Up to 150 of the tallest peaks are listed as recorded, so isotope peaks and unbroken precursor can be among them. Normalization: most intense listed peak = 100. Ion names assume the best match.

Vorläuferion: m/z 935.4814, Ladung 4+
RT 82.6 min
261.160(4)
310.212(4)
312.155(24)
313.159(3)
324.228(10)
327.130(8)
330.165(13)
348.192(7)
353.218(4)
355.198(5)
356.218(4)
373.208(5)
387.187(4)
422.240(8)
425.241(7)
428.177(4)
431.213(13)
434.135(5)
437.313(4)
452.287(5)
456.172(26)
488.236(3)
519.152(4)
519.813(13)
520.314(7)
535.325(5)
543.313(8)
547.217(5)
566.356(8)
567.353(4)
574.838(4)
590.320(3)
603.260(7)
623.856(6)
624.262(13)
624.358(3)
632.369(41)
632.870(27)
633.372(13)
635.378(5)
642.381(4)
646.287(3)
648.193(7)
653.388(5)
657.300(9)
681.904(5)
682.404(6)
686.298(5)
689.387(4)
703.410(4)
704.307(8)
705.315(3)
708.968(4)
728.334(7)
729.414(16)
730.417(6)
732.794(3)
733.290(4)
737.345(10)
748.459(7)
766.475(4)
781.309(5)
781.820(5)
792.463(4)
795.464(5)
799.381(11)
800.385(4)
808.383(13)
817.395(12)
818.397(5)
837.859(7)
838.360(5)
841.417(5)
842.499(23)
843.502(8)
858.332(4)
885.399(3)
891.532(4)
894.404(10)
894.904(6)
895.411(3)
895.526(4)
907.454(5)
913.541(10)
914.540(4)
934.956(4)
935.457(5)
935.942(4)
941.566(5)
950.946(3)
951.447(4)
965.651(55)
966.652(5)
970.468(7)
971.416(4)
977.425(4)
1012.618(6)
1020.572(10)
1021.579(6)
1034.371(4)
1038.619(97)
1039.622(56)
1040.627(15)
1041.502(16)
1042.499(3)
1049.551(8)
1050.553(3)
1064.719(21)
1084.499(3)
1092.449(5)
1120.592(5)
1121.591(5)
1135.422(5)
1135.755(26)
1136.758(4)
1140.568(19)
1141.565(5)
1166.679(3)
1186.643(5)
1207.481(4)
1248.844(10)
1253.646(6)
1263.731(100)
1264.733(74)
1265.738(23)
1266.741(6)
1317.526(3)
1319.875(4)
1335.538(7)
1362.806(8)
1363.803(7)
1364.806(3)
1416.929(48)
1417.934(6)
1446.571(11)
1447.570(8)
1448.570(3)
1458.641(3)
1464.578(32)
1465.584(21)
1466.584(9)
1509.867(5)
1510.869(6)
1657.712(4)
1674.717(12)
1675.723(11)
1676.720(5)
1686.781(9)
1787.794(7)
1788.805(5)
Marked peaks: 373.208: y3 +EPK; 543.313: y5 +AV; 642.381: y6 +V; 729.414: y7 +S; 842.499: y8 +I; 941.566: y9 +V; 1038.619: y10 +P; 519.813: y10++; 1166.679: y11 +Q; 1263.731: y12 +P; 632.369: y12++; 1362.806: y13 +V; 681.904: y13++; 1509.867: y14 +F; 330.165: b3 +DTL; 431.213: b4 +T; 488.236: b5 +G; 603.260: b6 +D; 704.307: b7 +T; 817.395: b8 +L; 977.425: b9 +C[Carbamidomethyl]; 1092.449: b10 +D; 1207.481: b11 +D; 1335.538: b12 +Q; 1464.578: b13 +E; 1674.717: b15 +PI; 1787.794: b16 +I; 355.198: y3-H2O; 574.838: y11-H2O++; 623.856: y12-NH3++; 312.155: b3-H2O; 686.298: b7-H2O; 799.381: b8-H2O; 1317.526: b12-H2O; 1446.571: b13-H2O; 261.160: int. LF; 310.212: int. PVI; 324.228: int. PII; 348.192: int. SLF; 356.218: int. ILE; 387.187: int. LTGD; 422.240: int. VPQP; 437.313: int. PIIL; 519.152: int. C[Carbamidomethyl]DDQ; 535.325: int. PQPVI; 566.356: int. PIILE; 567.353: int. PVISVA; 653.388: int. PIILES; 313.159: b3-H2O 13C; 520.314: y10++ 13C; 624.358: y12-NH3++ 13C; 632.870: y12++ 13C; 633.372: y12++ 13C2; 682.404: y13++ 13C; 705.315: b7 13C; 730.417: y7 13C; 800.385: b8-H2O 13C; 818.397: b8 13C; 843.502: y8 13C; 1039.622: y10 13C; 1040.627: y10 13C2; 1264.733: y12 13C; 1265.738: y12 13C2; 1266.741: y12 13C3; 1363.803: y13 13C; 1364.806: y13 13C2; 1447.570: b13-H2O 13C; 1448.570: b13-H2O 13C2; 1465.584: b13 13C; 1466.584: b13 13C2; 1510.869: y14 13C; 1675.723: b15 13C; 1676.720: b15 13C2; 1788.805: b16 13C
Best match: DTLTGDTLC[Carbamidomethyl]DDQEPIILESLFVPQPVISVAVEPK, 99%
Precursor mass error: +0.1 ppm
Explained intensity: 61%
Bond coverage: 24 of 33
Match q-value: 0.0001
Protein match: Elongation factor G 2 (fusB, P74228)
Residues: 379-412
Order taken from the database: D1-L3, P14-I15, L17-L20, A30-V31, E32-K34

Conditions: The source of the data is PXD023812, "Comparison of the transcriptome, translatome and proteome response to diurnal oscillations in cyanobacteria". The sample originates from Synechocystis sp. PCC 6803 substr. GT-I. Sample conditions: strain: PCC 6803 substrain GT-I; material: cells; medium: BG-11; setting: turbidostat photobioreactor, artificial day-night light regime, 7% CO2. Peptides were produced with trypsin as the protease. Acquisition: HCD on Q Exactive HF.